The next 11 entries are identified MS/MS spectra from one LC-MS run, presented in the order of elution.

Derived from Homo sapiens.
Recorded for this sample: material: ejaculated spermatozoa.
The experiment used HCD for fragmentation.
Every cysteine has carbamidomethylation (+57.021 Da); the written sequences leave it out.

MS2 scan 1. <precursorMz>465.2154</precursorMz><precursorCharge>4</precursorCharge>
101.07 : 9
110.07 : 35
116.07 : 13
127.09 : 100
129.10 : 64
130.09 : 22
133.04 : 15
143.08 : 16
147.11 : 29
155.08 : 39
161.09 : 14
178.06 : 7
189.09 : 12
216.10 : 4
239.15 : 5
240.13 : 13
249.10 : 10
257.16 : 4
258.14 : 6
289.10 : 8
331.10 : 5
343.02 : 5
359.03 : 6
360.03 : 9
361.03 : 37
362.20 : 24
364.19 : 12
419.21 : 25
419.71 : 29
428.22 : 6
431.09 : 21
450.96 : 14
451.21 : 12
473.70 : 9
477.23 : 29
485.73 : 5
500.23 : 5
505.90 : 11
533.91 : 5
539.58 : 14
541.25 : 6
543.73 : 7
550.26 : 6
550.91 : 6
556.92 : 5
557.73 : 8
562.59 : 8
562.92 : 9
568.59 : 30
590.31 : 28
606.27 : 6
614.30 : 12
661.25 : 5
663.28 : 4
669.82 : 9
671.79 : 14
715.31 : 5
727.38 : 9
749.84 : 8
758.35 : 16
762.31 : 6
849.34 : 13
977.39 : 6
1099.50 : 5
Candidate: GPSTCQKEN(deam)QHLDSQK, probability 0.90; GPSTCQKENQ(deam)HLDSQK, probability 0.10
PTMs: deamidation on N9 | Formula: C74H120N24O30S | Calculated monoisotopic mass: 1856.8323 Da | Precursor mass error: +0.1 ppm | Bond coverage: 13 of 15
Ion assignments for the first candidate:
147.11  y1
362.20  y3
477.23  y4
590.31  y5
727.38  y6
364.19  y6^2
428.22  y7^2
485.73  y8^2
1099.50  y9
550.26  y9^2
614.30  y10^2
758.35  y12^2
505.90  y12^3
539.58  y13^3
568.59  y14^3
450.96  y15^4
155.08  b2
129.10  y1-18
130.09  y1-17
257.16  y2-18
258.14  y2-17
419.21  y7-18^2
419.71  y7-17^2
541.25  y9-18^2
669.82  y11-17^2
749.84  y12-17^2
127.09  a2
161.09  int(ST-28)
189.09  int(ST)
216.10  int(SQ)
289.10  int(CQ)
101.07  immonium Q
110.07  immonium H
133.04  immonium C(cam)
451.21  y15^4 13C

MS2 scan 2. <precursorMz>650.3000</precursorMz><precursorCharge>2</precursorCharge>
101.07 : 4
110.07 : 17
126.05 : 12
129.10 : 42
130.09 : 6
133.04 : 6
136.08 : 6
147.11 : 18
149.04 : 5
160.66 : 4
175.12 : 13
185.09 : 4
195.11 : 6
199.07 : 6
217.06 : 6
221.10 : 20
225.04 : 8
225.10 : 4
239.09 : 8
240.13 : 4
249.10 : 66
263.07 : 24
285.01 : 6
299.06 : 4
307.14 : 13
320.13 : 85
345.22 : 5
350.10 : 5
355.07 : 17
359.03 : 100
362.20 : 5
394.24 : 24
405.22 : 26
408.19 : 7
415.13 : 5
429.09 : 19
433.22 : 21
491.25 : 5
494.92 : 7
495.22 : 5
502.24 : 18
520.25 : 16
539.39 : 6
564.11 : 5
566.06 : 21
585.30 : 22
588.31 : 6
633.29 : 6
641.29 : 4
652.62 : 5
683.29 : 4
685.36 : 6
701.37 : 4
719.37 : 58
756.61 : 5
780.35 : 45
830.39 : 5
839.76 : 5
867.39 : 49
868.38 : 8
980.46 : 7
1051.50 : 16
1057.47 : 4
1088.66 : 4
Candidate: (pyro)-QHALSPSTSTCK, probability 0.90
PTMs: cyclisation to pyroglutamate on the N-terminus | Formula: C53H86N16O20S | Calculated monoisotopic mass: 1298.5925 Da | Precursor mass error: -5.4 ppm | Bond coverage: 9 of 11
Ion assignments:
147.11  y1
307.14  y2
408.19  y3
495.22  y4
683.29  y6
780.35  y7
867.39  y8
980.46  y9
1051.50  y10
249.10  b2
320.13  b3
433.22  b4
520.25  b5
129.10  y1-18
130.09  y1-17
502.24  b5-18
221.10  a2
405.22  a4
641.29  precursor-18^2
185.09  int(SP)
101.07  immonium Q
110.07  immonium H
133.04  immonium C(cam)

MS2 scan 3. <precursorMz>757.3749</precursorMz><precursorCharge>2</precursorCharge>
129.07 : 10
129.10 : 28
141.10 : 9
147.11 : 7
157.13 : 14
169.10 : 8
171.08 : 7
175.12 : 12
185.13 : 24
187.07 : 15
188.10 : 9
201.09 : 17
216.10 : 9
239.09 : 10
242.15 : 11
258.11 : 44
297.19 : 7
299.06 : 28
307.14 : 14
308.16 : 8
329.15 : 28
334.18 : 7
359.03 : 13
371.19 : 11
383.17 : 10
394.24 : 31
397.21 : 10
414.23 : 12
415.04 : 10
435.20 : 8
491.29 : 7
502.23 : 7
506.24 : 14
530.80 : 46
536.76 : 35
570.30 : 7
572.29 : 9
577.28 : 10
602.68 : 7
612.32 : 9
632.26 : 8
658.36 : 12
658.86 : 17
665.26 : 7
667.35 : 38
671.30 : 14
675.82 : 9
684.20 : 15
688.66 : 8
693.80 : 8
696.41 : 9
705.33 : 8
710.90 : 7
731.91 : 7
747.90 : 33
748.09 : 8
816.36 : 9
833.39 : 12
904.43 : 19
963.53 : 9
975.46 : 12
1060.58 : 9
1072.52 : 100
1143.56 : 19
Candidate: LAGEAPAAQQAAQCK, probability 0.99
PTMs: only the fixed ones | Formula: C62H104N20O22S | Calculated monoisotopic mass: 1512.7355 Da | Precursor mass error: -0.2 ppm | Bond coverage: 13 of 14
Ion assignments:
147.11  y1
307.14  y2
435.20  y3
506.24  y4
577.28  y5
705.33  y6
833.39  y7
904.43  y8
975.46  y9
1072.52  y10
536.76  y10^2
1143.56  y11
572.29  y11^2
185.13  b2
242.15  b3
371.19  b4
129.10  y1-18
816.36  y7-17
157.13  a2
258.11  int(AGE)
329.15  int(AGEA)

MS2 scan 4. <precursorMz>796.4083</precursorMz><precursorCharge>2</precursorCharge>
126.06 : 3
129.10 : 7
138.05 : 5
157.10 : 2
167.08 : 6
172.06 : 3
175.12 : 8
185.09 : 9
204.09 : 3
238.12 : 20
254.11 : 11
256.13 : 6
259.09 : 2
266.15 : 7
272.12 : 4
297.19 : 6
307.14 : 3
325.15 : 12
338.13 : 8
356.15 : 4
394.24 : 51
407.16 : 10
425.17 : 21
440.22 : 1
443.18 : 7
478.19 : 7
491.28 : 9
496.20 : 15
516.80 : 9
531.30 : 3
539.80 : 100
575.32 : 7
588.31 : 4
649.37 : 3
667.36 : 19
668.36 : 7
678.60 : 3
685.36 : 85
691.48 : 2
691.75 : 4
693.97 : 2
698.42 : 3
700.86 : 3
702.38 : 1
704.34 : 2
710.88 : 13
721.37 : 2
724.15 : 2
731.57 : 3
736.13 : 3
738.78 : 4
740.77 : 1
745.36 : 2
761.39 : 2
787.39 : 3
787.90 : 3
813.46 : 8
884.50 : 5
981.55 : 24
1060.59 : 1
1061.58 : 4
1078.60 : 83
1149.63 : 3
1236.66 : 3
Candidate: (carb)-QSPSAPPAKPPSTQR, probability 0.90
PTMs: carbamylation on the N-terminus | Formula: C67H110N22O23 | Calculated monoisotopic mass: 1590.8114 Da | Precursor mass error: -5.9 ppm | Bond coverage: 10 of 14
Ion assignments:
175.12  y1
588.31  y5
685.36  y6
813.46  y7
884.50  y8
981.55  y9
491.28  y9^2
1078.60  y10
539.80  y10^2
1149.63  y11
575.32  y11^2
667.36  y13^2
710.88  y14^2
1060.59  y10-18
1061.58  y10-17
787.90  precursor-17^2
157.10  int(SP-28)
167.08  int(SP-18)
185.09  int(SP)
238.12  int(PSA-18)
254.11  int(SPS-18)
256.13  int(PSA)
266.15  int(APP)
272.12  int(SPS)
297.19  int(PAK)
394.24  int(PPAK)

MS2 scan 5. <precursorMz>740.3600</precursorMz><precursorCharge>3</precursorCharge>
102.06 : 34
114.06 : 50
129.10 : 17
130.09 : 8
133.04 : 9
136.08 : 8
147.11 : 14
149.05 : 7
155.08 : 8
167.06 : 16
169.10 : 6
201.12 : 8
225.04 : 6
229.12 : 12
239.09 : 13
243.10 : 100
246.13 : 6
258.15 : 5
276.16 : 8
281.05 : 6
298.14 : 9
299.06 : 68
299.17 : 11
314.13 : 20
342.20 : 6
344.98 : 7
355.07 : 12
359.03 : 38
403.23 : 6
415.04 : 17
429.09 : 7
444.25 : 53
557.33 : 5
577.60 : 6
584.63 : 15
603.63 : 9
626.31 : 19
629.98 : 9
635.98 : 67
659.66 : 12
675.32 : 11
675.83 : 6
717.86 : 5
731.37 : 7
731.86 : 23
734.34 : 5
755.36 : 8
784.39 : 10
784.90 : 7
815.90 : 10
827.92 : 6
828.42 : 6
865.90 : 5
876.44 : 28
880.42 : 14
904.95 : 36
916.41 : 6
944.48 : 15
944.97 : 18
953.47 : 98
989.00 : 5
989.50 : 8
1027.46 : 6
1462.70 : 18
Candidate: (ac)-AEAPGPSGESRGHSATQLPAEK, probability 0.99
PTMs: acetylation on the N-terminus | Formula: C92H147N29O35 | Calculated monoisotopic mass: 2218.0614 Da | Precursor mass error: -1.5 ppm | Bond coverage: 11 of 21
Ion assignments:
147.11  y1
276.16  y2
444.25  y4
557.33  y5
784.39  y15^2
827.92  y16^2
876.44  y17^2
904.95  y18^2
953.47  y19^2
635.98  y19^3
989.00  y20^2
659.66  y20^3
114.06  b1
243.10  b2
314.13  b3
129.10  y1-18
130.09  y1-17
258.15  y2-18
944.48  y19-18^2
944.97  y19-17^2
155.08  int(PG)
169.10  int(AP)
298.14  int(EAP)
102.06  immonium E
828.42  y16^2 13C
989.50  y20^2 13C

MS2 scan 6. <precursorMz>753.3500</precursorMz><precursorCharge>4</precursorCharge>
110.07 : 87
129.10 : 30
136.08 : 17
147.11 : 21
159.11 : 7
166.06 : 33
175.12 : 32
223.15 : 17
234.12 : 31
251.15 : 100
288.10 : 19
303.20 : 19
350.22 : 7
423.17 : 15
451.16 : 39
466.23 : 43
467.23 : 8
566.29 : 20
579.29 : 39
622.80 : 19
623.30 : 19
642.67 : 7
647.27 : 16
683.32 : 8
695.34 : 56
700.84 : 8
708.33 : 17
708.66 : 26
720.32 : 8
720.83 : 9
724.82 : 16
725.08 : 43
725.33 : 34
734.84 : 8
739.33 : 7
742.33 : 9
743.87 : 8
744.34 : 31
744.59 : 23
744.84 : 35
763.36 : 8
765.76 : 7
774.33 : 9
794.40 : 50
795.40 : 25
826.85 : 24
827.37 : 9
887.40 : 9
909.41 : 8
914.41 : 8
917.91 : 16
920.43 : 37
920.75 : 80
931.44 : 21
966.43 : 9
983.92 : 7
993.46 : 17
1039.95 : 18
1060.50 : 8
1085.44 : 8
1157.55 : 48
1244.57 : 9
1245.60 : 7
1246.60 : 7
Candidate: LHGQEQGHHGQEEQGLSPEHVEVYER selected as M+1, probability 0.90
PTMs: none | Formula: C127H189N41O45 | Calculated monoisotopic mass: 3008.3761 Da | Bond coverage: 14 of 25
Ion assignments:
175.12  y1
467.23  y3
566.29  y4
695.34  y5
794.40  y6
931.44  y7
466.23  y7^2
1060.50  y8
1157.55  y9
579.29  y9^2
1244.57  y10
622.80  y10^2
993.46  y17^2
708.33  y18^3
920.43  y24^3
724.82  y25^4
251.15  b2
887.40  b8
826.85  b15^2
1039.95  b19^2
739.33  b20^3
763.36  y13-17^2
917.91  b17-18^2
966.43  b18-18^2
223.15  a2
110.07  immonium H
136.08  immonium Y
623.30  y10^2 13C
708.66  y18^3 13C
725.08  y25^4 13C
725.33  y25^4 13C2

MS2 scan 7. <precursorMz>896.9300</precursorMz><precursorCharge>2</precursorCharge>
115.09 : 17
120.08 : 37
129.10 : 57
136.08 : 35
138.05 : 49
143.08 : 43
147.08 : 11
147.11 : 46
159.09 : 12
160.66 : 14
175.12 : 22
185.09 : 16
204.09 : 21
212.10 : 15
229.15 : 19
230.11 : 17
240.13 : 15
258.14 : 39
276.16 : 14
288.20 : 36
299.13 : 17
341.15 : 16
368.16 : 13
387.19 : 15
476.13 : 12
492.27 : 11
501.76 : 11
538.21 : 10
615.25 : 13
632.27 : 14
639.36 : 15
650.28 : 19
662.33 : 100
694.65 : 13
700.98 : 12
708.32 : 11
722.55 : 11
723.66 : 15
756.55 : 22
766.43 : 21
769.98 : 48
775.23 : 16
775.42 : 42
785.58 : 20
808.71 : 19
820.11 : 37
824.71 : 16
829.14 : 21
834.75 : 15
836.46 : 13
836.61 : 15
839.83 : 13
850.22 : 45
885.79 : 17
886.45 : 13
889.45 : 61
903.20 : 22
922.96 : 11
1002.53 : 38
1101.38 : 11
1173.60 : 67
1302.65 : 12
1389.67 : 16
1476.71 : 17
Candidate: AASSSSEGNLNLGSLEEK, probability 0.99
PTMs: none | Formula: C72H121N21O32 | Calculated monoisotopic mass: 1791.8487 Da | Precursor mass error: -1.8 ppm | Bond coverage: 12 of 17
Ion assignments:
147.11  y1
276.16  y2
662.33  y6
775.42  y7
889.45  y8
1002.53  y9
1173.60  y11
1302.65  y12
1389.67  y13
1476.71  y14
143.08  b2
230.11  b3
129.10  y1-18
258.14  y2-18
387.19  y3-18
212.10  b3-18
299.13  b4-18
115.09  a2

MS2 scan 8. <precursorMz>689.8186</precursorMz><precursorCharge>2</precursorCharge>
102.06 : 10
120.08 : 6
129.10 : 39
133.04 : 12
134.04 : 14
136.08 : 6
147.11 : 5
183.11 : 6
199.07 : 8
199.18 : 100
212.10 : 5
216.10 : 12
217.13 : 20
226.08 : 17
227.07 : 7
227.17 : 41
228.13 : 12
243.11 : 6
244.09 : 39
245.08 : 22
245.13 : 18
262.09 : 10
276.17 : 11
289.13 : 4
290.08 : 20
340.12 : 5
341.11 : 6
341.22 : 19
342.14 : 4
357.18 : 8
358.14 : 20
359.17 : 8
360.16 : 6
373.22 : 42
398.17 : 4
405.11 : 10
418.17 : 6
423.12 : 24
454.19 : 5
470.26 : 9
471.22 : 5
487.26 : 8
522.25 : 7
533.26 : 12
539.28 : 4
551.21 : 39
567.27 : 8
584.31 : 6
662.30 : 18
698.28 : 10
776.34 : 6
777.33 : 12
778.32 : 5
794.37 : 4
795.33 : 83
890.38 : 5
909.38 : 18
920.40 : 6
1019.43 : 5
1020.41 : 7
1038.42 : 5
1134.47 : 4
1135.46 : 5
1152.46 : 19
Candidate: LLNENPFKCED, probability 0.99
PTMs: only the fixed ones | Formula: C59H91N15O21S | Calculated monoisotopic mass: 1377.6235 Da | Precursor mass error: -0.6 ppm | Bond coverage: 8 of 10
Ion assignments:
134.04  y1
423.12  y3
551.21  y4
698.28  y5
795.33  y6
398.17  y6^2
909.38  y7
1038.42  y8
1152.46  y9
227.17  b2
341.22  b3
470.26  b4
584.31  b5
245.08  y2-18
405.11  y3-18
777.33  y6-18
1020.41  y8-18
567.27  b5-17
199.18  a2
212.10  int(NP)
216.10  int(NE-28)
217.13  int(PF-28)
226.08  int(NE-18)
228.13  int(LN)
244.09  int(NE)
245.13  int(PF)
262.09  int(CE-28)
276.17  int(FK)
289.13  int(KC)
290.08  int(CE)
340.12  int(NEN-18)
357.18  int(LNE)
358.14  int(NEN)
359.17  int(NPF)
373.22  int(PFK)
418.17  int(KCE)
471.22  int(LNEN)
487.26  int(NPFK)
662.30  int(PFKCE)
102.06  immonium E
120.08  immonium F
133.04  immonium C(cam)

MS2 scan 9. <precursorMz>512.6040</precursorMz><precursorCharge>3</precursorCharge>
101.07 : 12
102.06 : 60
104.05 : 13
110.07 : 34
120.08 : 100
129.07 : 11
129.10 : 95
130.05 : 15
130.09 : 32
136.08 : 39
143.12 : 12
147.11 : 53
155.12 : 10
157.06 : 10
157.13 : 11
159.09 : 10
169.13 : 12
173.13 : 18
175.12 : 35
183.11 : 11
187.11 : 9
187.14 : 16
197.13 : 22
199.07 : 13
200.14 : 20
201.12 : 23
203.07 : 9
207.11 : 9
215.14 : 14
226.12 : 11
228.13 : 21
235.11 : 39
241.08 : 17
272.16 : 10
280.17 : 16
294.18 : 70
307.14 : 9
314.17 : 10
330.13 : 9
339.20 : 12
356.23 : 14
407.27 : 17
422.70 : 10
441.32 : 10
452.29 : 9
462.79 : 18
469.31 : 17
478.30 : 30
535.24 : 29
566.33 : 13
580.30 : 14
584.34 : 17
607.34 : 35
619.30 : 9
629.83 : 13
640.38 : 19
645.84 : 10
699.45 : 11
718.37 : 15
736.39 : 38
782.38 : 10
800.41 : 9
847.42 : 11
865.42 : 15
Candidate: KINLN(deam)SEEEALFK, probability 0.99
PTMs: deamidation on N5 | Formula: C68H110N16O24 | Calculated monoisotopic mass: 1534.7879 Da | Precursor mass error: +1.5 ppm | Bond coverage: 10 of 12
Ion assignments:
147.11  y1
294.18  y2
407.27  y3
478.30  y4
607.34  y5
736.39  y6
865.42  y7
356.23  b3
469.31  b4
584.34  b5
800.41  b7
129.10  y1-18
130.09  y1-17
718.37  y6-18
847.42  y7-18
339.20  b3-17
452.29  b4-17
566.33  b5-18
441.32  a4
314.17  int(EAL)
330.13  int(EEA)
102.06  immonium E
120.08  immonium F

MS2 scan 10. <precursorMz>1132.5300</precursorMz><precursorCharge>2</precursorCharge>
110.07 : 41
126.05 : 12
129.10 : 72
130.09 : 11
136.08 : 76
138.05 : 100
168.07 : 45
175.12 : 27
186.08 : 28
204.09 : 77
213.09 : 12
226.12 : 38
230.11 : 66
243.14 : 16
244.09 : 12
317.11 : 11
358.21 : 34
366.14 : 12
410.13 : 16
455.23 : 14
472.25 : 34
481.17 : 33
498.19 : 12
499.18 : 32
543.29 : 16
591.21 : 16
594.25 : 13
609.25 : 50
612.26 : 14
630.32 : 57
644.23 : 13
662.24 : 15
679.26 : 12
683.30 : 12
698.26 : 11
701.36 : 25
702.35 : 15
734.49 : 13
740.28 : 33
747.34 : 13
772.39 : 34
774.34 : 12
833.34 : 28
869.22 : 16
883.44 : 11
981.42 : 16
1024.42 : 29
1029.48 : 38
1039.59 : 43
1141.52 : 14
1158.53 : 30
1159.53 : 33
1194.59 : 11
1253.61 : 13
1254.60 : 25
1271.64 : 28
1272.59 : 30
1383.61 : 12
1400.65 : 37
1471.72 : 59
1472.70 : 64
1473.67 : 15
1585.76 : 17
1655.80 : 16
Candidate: YSNDGAALAELEEQAASANKPN selected as M+1, probability 0.90
PTMs: none | Formula: C94H147N27O38 | Calculated monoisotopic mass: 2262.0400 Da | Bond coverage: 14 of 21
Ion assignments:
230.11  y2
358.21  y3
472.25  y4
543.29  y5
630.32  y6
701.36  y7
772.39  y8
1029.48  y10
1158.53  y11
1271.64  y12
1400.65  y13
1471.72  y14
1655.80  y16
679.26  b7
213.09  y2-17
455.23  y4-17
883.44  y9-17
1141.52  y11-17
1253.61  y12-18
1254.60  y12-17
1383.61  y13-17
591.21  b6-17
662.24  b7-17
774.34  b8-18
1473.67  b14-18
243.14  int(NK)
244.09  int(DGA)
317.11  int(SND)
136.08  immonium Y
1159.53  y11 13C

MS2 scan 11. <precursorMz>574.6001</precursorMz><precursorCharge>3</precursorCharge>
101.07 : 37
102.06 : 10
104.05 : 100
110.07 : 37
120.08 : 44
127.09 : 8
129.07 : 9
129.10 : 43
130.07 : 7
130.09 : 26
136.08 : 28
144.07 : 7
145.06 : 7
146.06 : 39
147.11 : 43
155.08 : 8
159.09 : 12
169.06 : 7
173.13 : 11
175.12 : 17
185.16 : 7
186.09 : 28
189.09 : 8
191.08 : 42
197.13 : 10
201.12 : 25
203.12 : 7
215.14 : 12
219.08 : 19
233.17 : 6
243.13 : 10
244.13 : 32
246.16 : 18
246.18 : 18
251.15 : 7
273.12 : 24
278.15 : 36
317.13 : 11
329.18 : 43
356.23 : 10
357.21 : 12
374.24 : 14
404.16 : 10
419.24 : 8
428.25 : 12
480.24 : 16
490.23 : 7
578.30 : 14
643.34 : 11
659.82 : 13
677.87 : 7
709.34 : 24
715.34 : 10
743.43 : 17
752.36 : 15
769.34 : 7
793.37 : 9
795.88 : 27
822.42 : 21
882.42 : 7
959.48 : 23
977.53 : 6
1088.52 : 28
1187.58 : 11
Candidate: MSGQMVEHLMNSVMK, probability 0.99
PTMs: none | Formula: C70H120N20O22S4 | Calculated monoisotopic mass: 1720.7769 Da | Precursor mass error: +0.9 ppm | Bond coverage: 11 of 14
Ion assignments:
147.11  y1
278.15  y2
578.30  y5
709.34  y6
822.42  y7
959.48  y8
480.24  y8^2
1088.52  y9
1187.58  y10
659.82  y11^2
752.36  y13^2
795.88  y14^2
219.08  b2
404.16  b4
129.10  y1-18
130.09  y1-17
715.34  y12-17^2
191.08  a2
145.06  int(SG)
186.09  int(GQ)
251.15  int(HL)
273.12  int(SGQ)
317.13  int(GQM)
101.07  immonium Q
102.06  immonium E
104.05  immonium M
110.07  immonium H